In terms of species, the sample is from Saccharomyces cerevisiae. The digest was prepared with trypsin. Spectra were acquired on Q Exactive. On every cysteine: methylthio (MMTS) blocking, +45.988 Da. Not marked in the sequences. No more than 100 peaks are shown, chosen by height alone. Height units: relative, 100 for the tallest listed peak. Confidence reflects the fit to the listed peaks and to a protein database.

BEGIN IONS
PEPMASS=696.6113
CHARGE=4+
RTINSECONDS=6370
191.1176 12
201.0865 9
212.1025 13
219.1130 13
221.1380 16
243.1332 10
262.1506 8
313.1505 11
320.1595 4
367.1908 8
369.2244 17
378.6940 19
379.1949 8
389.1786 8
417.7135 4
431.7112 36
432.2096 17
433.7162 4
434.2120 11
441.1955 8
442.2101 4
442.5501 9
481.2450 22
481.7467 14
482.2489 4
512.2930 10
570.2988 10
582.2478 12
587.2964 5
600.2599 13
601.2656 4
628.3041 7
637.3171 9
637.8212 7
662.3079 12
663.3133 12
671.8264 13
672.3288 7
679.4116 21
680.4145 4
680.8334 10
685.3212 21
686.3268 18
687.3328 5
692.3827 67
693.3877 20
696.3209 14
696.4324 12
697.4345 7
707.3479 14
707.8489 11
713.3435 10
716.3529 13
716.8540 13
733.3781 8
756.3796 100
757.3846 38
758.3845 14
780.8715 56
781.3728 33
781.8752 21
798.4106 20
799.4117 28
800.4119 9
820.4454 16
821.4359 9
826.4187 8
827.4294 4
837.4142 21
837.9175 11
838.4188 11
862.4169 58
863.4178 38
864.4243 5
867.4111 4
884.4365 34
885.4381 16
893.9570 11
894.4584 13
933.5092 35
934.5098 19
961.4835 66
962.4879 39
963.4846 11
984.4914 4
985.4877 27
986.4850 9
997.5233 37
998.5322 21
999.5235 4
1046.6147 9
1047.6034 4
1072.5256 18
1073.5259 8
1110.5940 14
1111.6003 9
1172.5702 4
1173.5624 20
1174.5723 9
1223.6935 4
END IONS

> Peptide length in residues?
Length: 24 residues.

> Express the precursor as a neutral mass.
Subtract 1.00728 from the m/z and multiply the result by 4: 2782.416 Da.

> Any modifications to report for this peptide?
Yes. Present: oxidation on M20.

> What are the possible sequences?
HNRPEVEVPNTSAELLLQPM[Oxidation]HISR (99%)

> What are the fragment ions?
internal AE 201.0865, internal PN 212.1025, internal EL 243.1332, y2 262.1506, internal PNT 313.1505, b6^2 367.1908, y6^2 378.6940, y6^2+i 379.1949, b7^2 431.7112, b7^2+i 432.2096, y7-18^2 433.7162, y7-17^2 434.2120, b8^2 481.2450, b8^2+i 481.7467, b8^2+2i 482.2489, y4 512.2930, internal PNTSAE 600.2599, internal PNTSAE+i 601.2656, b11-18^2 628.3041, b11^2 637.3171, b11^2+i 637.8212, b12-18^2 671.8264, b12-18^2+i 672.3288, b12^2 680.8334, y6-64 692.3827, y6-64+i 693.3877, b13-18^2 707.3479, b13-18^2+i 707.8489, b13^2 716.3529, b13^2+i 716.8540, b6 733.3781, y6 756.3796, y6+i 757.3846, y6+2i 758.3845, b14^2 780.8715, b14^2+i 781.3728, b14^2+2i 781.8752, y7-64 820.4454, b15^2 837.4142, b15^2+i 837.9175, b15^2+2i 838.4188, b7 862.4169, b7+i 863.4178, b7+2i 864.4243, y7-17 867.4111, y7 884.4365, y7+i 885.4381, b16^2 893.9570, b16^2+i 894.4584, b8 961.4835, b8+i 962.4879, b8+2i 963.4846, y8 997.5233, y8+i 998.5322, y9-64 1046.6147, y9 1110.5940, y9+i 1111.6003, b10 1172.5702, y10 1223.6935

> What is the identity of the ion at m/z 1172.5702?
That peak, m/z 1172.5702, is b10: the first 10 residues (HNRPEVEVPN), charge 1+.

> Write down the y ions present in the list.
y2, y4, y6, y7, y8, y9 and y10.